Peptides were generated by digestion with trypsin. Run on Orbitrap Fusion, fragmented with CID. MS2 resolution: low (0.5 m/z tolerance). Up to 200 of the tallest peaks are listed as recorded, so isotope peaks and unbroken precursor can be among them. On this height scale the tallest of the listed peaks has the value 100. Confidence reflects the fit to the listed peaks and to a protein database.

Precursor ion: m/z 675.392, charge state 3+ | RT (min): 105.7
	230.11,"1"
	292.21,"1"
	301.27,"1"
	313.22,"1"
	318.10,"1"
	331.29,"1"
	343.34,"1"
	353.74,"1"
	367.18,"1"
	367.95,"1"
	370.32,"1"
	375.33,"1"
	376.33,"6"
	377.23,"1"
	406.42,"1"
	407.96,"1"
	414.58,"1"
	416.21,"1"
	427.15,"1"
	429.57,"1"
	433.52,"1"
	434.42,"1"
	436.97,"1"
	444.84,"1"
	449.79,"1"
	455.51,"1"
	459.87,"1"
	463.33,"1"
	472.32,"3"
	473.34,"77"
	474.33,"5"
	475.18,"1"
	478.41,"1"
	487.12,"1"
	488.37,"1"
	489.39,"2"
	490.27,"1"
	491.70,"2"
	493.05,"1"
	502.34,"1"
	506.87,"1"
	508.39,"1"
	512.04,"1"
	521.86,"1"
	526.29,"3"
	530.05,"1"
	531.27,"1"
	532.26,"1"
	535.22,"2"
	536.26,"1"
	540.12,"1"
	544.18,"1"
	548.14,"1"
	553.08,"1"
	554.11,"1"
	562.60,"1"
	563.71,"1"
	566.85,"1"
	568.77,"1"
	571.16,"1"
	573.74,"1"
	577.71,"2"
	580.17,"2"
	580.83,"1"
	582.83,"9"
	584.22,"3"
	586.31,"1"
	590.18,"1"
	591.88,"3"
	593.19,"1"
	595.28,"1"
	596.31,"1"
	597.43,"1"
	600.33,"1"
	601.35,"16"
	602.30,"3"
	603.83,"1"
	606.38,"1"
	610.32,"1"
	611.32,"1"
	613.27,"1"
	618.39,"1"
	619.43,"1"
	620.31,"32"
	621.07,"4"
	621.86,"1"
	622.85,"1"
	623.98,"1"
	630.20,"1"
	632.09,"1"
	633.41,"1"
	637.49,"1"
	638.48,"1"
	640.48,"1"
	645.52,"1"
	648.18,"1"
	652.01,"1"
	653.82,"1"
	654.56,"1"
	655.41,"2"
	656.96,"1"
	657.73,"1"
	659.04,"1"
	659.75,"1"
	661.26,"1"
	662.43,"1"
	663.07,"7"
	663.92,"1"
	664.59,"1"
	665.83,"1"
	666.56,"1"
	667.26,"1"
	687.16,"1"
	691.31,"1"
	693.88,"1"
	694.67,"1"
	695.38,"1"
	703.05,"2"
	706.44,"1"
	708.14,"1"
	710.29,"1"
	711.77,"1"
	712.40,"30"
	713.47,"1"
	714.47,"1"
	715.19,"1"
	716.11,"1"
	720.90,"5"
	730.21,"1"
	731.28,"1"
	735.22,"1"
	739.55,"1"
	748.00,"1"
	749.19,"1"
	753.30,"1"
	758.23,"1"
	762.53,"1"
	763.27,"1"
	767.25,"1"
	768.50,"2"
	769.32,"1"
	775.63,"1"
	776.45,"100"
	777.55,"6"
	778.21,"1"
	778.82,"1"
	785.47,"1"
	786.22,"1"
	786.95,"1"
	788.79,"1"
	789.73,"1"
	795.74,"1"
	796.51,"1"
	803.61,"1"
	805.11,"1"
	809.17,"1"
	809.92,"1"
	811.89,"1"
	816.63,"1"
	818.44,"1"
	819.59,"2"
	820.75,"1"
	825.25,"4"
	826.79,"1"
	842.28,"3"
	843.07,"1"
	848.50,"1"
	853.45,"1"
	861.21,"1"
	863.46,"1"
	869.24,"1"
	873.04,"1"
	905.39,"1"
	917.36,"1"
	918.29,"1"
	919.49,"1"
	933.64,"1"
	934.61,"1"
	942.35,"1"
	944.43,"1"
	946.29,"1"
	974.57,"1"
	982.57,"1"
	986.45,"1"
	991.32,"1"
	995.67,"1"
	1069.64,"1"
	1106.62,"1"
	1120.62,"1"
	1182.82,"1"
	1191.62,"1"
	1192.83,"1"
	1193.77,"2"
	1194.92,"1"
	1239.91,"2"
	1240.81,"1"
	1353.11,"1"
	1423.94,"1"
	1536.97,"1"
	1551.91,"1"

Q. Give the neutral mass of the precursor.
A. It comes to 2023.154 Da, via (m/z − 1.00728) × 3.

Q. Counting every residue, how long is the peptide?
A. The peptide has 14 residues.

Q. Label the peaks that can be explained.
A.
- 376.33: y1 +K[+229.1629]
- 473.34: y2 +P
- 601.35: y3 +Q
- 842.28: y6 +GIA
- 491.70: b6^2+
- 535.22: b7^2+ +S
- 591.88: b8^2+ +L
- 620.31: b9^2+ +G
- 712.40: b11^2+ +IA
- 776.45: b12^2+ +Q
- 584.22: y3-NH3
- 655.41: y4-NH3
- 768.50: y5-NH3
- 526.29: b7-H2O^2+
- 582.83: b8-H2O^2+
- 377.23: y1 13C
- 474.33: y2 13C
- 602.30: y3 13C
- 769.32: y5-NH3 13C

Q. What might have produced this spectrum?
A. [+229.1629]-HPELFESLGIAQPK[+229.1629]
Confidence in the match: 99%

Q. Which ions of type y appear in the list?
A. y1, y2, y3 and y6.

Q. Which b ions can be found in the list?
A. b6, b7, b8, b9, b11 and b12.

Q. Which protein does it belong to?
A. 26S proteasome regulatory subunit 8 (PAPYR_6865, A0ABQ8UED2), residues 152 to 165.